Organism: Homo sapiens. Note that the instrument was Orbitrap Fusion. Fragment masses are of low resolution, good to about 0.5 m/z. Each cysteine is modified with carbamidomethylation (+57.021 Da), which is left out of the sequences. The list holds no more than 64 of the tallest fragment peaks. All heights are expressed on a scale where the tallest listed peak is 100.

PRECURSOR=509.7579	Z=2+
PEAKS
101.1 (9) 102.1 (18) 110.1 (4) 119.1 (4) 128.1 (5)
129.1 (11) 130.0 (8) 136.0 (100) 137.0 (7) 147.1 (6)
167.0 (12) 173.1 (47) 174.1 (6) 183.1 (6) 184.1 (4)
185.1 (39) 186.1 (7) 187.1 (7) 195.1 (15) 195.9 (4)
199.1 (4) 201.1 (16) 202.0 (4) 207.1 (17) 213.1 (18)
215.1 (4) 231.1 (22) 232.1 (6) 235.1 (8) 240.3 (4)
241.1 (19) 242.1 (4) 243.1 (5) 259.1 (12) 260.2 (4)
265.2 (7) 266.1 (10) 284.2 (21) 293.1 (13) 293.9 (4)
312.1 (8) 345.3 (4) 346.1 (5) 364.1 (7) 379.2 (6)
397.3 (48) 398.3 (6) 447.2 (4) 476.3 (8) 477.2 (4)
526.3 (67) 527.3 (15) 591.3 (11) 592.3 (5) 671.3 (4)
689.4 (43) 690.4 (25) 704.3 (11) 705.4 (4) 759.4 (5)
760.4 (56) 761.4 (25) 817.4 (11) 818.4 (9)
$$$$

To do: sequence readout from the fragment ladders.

Neutral precursor mass: 1017.501 Da, from m/z 509.7579 at charge 2+.

y ladder (C-terminus first), start = water + proton (19.018):
y? 185.1: +166.1 = residues left unassigned
y? 284.2: +99.1 = V
y? 397.3: +113.1 = L/I
y? 526.3: +129.0 = E
y? 689.4: +163.1 = Y
y? 760.4: +71.0 = A
Gap between the last y ion and the whole peptide (MH+): 258.1 = possibly E + E

That gives <258.1>AYELV<166.1>; these steps do not settle the rest. L is written for L/I.

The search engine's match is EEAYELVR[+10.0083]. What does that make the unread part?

Gap 258.1 -> EE (258.085)
Gap 166.1 -> R[+10.0083] (166.109)
Whole peptide: calculated 1017.501 Da, measured 1017.501.

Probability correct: 99%
Assignments:
a1	102.1
immonium Y	136.0
y1-H2O	167.0
y1	185.1
a2	231.1
b2-H2O	241.1
b2	259.1
y2-H2O	266.1
y2	284.2
b3-H2O	312.1
y5++	345.3
y3-H2O	379.2
y3	397.3
y3 isotope	398.3
y4	526.3
y4 isotope	527.3
y5-H2O	671.3
y5	689.4
y5 isotope	690.4
y6	760.4
y6 isotope	761.4